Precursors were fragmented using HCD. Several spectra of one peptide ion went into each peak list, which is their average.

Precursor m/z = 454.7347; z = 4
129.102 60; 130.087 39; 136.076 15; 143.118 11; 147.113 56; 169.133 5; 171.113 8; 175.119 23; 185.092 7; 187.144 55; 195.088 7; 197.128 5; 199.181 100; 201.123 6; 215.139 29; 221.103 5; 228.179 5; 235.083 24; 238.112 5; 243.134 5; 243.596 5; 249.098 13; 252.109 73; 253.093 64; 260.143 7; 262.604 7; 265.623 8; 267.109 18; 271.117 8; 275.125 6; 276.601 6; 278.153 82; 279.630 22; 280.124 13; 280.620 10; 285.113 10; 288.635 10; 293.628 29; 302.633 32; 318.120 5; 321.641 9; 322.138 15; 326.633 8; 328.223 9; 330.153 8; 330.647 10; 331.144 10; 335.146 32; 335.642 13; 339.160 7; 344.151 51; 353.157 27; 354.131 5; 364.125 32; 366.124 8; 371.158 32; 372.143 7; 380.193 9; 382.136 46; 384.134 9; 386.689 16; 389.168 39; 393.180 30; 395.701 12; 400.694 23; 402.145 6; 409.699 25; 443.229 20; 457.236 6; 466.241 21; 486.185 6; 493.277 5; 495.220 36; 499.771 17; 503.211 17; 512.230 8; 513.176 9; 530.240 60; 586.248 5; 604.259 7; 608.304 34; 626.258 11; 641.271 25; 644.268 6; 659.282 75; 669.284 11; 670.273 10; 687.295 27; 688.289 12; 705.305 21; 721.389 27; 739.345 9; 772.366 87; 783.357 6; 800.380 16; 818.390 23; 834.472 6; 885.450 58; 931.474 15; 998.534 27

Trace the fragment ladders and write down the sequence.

The precursor ion (m/z 454.7347, charge 4+) has a neutral mass of 1814.910 Da.

y series read C-terminus first; origin at water plus a proton (19.018):
y1 147.113: +128.095 = K
y2 278.153: +131.040 = M
y3 393.180: +115.027 = D
y4 530.240: +137.060 = H
y5 659.282: +129.042 = E
y6 772.366: +113.084 = L/I
y7 885.450: +113.084 = L/I
y8 998.534: +113.084 = L/I
Final y -> MH+: 817.38 = unidentified residues

Reading from the N-terminal end, the b series starts at a proton (1.007):
b2 252.109: +251.102 = perhaps H + N (order unknown)
b3 389.168: +137.059 = H
b4 503.211: +114.043 = N
b5 604.259: +101.048 = T
b6 705.305: +101.046 = T
b7 818.390: +113.085 = L/I
b8 931.474: +113.084 = L/I

These singly charged ions give only part of the sequence: (251.102 Da)HNTTLLLLEHDMK. L = Leu or Ile.

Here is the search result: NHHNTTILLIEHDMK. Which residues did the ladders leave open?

Gap 251.102 -> NH (251.102)
The peptide's calculated mass is 1814.910 Da.

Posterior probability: 0.99
Annotation:
129.102: y_1-H2O
130.087: y_1-NH3
147.113: y_1
187.144: internal TI-CO
195.088: b_3^2
197.128: internal TI-H2O
215.139: internal TI
235.083: b_2-NH3
243.134: internal IE
243.596: b_4-NH3^2
249.098: internal EH-H2O
252.109: b_2
253.093: internal HD
260.143: y_2-H2O
265.623: y_4^2
267.109: internal EH
275.125: internal HH
278.153: y_2
293.628: b_5-H2O^2
302.633: b_5^2
328.223: internal TIL
344.151: b_6-H2O^2
353.157: b_6^2
364.125: internal EHD-H2O
371.158: b_3-H2O
372.143: b_3-NH3
380.193: internal IEH
382.136: internal EHD
384.134: internal HDM
386.689: y_6^2
389.168: b_3
393.180: y_3
400.694: b_7-H2O^2
409.699: b_7^2
443.229: y_7^2
457.236: b_8-H2O^2
466.241: b_8^2
486.185: b_4-NH3
493.277: internal LIEH
495.220: internal IEHD
499.771: y_8^2
503.211: b_4
512.230: y_4-H2O
513.176: internal EHDM
530.240: y_4
586.248: b_5-H2O
604.259: b_5
641.271: y_5-H2O
659.282: y_5
687.295: b_6-H2O
688.289: b_6-H2O isotope
705.305: b_6
772.366: y_6
800.380: b_7-H2O
818.390: b_7
885.450: y_7
931.474: b_8
998.534: y_8